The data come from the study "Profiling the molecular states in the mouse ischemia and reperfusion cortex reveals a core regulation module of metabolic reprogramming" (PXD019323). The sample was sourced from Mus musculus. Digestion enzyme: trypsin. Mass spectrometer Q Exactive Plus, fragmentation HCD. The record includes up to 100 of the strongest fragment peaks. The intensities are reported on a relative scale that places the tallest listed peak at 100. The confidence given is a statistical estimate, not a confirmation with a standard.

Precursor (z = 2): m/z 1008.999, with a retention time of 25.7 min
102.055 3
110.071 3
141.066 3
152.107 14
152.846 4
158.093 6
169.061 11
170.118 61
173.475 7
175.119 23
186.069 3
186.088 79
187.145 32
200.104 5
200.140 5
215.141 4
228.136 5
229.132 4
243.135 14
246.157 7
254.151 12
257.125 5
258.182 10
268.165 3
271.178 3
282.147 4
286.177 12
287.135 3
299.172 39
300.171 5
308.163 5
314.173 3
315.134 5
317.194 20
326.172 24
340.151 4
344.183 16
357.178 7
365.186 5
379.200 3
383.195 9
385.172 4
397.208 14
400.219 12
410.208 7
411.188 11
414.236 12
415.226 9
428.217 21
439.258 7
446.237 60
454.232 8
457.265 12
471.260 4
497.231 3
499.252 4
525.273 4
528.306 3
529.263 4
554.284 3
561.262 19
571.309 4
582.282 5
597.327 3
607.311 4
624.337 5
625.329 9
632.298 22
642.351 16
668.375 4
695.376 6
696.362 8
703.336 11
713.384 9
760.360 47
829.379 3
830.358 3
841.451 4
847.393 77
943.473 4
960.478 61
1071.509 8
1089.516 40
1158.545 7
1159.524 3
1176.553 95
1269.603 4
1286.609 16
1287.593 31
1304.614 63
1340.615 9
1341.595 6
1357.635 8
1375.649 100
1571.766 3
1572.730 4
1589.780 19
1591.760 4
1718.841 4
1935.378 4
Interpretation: ANLEK[hydroxyisobutyryl]AQSELSGAADEAAR
Confidence: 0.90
Chemical formula: C82H137N25O34
Theoretical neutral mass: 2015.9760 Da
Backbone bonds with an ion: 17 of 18
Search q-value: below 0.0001
Protein: ATP synthase F(1) complex subunit delta, mitochondrial (Atp5f1d, Q9D3D9)
Position in protein: 132-150
Taxon: Mus musculus
Precursor neutral mass: 2015.983 Da
Order not shown by the fragments: A1-N2
Identified fragments: 175.119 y1 | 246.157 y2 | 317.194 y3 | 446.237 y4 | 561.262 y5 | 632.298 y6 | 703.336 y7 | 760.360 y8 | 847.393 y9 | 960.478 y10 | 1089.516 y11 | 1176.553 y12 | 1304.614 y13 | 1375.649 y14 | 1589.780 y15 | 186.088 b2 | 299.172 b3 | 428.217 b4 | 642.351 b5 | 713.384 b6 | 841.451 b7 | 529.263 b9^2 | 1571.766 b15 | 229.132 y2-NH3 | 300.171 y3-NH3 | 829.379 y9-H2O | 830.358 y9-NH3 | 1071.509 y11-H2O | 1158.545 y12-H2O | 1159.524 y12-NH3 | 1286.609 y13-H2O | 1287.593 y13-NH3 | 1357.635 y14-H2O | 169.061 b2-NH3 | 282.147 b3-NH3 | 410.208 b4-H2O | 411.188 b4-NH3 | 624.337 b5-H2O | 695.376 b6-H2O | 696.362 b6-NH3 | 158.093 a2 | 271.178 a3 | 400.219 a4 | 200.104 AQ internal | 200.140 NL-CO internal | 215.141 LE-CO internal | 228.136 NL internal | 243.135 LE internal | 258.182 K[hydroxyisobutyryl]A-CO internal | 286.177 K[hydroxyisobutyryl]A internal | 287.135 AQS internal | 326.172 EK[hydroxyisobutyryl]-H2O internal | 344.183 EK[hydroxyisobutyryl] internal | 357.178 NLE internal | 414.236 K[hydroxyisobutyryl]AQ internal | 439.258 LEK[hydroxyisobutyryl]-H2O internal | 457.265 LEK[hydroxyisobutyryl] internal | 528.306 LEK[hydroxyisobutyryl]A internal | 571.309 NLEK[hydroxyisobutyryl] internal | 102.055 immonium E